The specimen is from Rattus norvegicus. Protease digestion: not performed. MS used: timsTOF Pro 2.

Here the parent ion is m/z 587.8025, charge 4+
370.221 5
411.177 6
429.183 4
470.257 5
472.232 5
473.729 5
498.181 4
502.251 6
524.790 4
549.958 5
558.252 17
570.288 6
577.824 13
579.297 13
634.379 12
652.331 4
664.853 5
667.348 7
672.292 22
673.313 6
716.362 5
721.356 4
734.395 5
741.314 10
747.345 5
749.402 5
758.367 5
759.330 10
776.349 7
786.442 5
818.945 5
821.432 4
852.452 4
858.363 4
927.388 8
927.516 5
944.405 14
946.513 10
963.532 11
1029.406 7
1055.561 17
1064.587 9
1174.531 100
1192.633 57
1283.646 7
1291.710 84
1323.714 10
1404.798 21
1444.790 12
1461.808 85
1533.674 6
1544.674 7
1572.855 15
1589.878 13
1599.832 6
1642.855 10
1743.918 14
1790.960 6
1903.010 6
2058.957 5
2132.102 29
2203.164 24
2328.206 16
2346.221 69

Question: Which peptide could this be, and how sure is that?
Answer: FPSPENSQGIVQTPDRAVRIH, 0.99

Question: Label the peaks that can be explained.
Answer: y13 = 1461.808, y11 = 1291.710, y10 = 1192.633, b6 = 672.292, y12 = 1404.798, b5 = 558.252, y14-NH3 = 1572.855, b9 = 944.405, y14 = 1589.878, y13-NH3 = 1444.790, y8 = 963.532, y8-NH3 = 946.513, b7-H2O = 741.314, b7 = 759.330, y9 = 1064.587, b9-NH3 = 927.388, y16 = 1790.960, y20^3+ = 734.395, y14-H2O^2+ = 786.442

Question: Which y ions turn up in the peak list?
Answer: y8, y9, y10, y11, y12, y13, y14, y16 and y20.

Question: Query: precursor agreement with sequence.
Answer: The m/z should be 587.8081 in theory, so the error is -9.5 ppm.

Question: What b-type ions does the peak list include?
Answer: b5, b6, b7 and b9.